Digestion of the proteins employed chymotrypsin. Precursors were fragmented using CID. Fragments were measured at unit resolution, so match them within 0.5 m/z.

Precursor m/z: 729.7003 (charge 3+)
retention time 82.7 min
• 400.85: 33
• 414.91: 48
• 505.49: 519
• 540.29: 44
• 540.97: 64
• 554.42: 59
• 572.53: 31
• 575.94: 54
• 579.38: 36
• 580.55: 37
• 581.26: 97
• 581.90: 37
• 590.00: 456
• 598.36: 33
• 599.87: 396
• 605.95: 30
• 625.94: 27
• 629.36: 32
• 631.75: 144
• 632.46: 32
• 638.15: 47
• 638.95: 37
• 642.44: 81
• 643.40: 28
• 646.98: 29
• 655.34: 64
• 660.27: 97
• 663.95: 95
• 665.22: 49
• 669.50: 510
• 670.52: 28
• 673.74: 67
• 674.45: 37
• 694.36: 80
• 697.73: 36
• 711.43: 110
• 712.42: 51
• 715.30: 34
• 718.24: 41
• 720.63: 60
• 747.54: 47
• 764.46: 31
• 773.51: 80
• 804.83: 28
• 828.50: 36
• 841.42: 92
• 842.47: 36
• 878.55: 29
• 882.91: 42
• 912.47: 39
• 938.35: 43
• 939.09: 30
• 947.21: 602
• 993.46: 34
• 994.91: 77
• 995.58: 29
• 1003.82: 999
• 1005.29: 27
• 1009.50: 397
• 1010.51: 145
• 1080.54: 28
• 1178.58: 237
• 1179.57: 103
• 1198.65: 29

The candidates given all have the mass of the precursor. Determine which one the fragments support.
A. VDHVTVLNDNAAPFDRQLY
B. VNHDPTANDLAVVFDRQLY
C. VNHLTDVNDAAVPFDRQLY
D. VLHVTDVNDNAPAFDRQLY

Result: D, VLHVTDVNDNAPAFDRQLY. Match counts for b and y ions: 22 for A, 11 for B, 15 for C and 24 for D.

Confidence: very strong, 99%
Identified fragments: 505.49: y8²⁺, 540.97: y9²⁺, 554.42: b10²⁺, 579.38: y4, 581.26: b11-NH3²⁺ or b11-H2O²⁺, 590.00: b11²⁺, 631.75: b17³⁺, 655.34: y11²⁺, 669.50: b18³⁺, 694.36: y5, 764.46: b7, 841.42: y6, 842.47: y6 M+1, 878.55: b8, 882.91: b16²⁺, 912.47: y7, 947.21: b17²⁺, 993.46: b9, 1003.82: b18²⁺, 1009.50: y8, 1010.51: y8 M+1, 1080.54: y9, 1178.58: b11, 1179.57: b11 M+1